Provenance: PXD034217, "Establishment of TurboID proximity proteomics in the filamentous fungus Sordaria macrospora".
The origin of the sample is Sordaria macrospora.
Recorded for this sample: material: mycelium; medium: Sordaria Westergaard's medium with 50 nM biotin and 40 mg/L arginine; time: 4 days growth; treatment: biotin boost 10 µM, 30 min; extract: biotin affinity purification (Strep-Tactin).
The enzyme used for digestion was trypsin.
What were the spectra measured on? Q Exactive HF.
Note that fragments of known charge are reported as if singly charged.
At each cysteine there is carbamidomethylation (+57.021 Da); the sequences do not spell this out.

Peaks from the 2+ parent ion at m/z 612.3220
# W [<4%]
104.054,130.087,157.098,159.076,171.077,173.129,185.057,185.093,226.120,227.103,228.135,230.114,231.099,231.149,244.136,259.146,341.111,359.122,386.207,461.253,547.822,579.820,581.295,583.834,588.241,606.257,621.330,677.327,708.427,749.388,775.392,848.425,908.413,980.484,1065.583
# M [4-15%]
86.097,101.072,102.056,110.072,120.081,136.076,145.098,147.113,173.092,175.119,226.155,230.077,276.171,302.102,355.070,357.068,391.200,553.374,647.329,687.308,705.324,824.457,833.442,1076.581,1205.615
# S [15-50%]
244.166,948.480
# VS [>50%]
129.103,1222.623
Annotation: 129.103 y1-18; 244.166 y2; 948.480 y9; 120.081 immonium F; 147.113 y1; 276.171 b2; 226.155 y2-18; 1076.581 y10; 101.072 immonium Q; 391.200 b3; 980.484 b9; 130.087 y1-17; 259.146 b2-17; 386.207 int QTGV
Candidates, best first: {"FKN(deam)GFQTGVPK": 0.99}
Modified residues: deamidation on N3; Calculated monoisotopic mass: 1222.6346 Da; Precursor mass error: -4.2 ppm; Intensity explained: 43%; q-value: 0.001; Protein match: Ribosomal protein L37 (SMACR_05410, A0A8S8ZMG4); Position in protein: 74-84; Protein's organism: Sordaria macrospora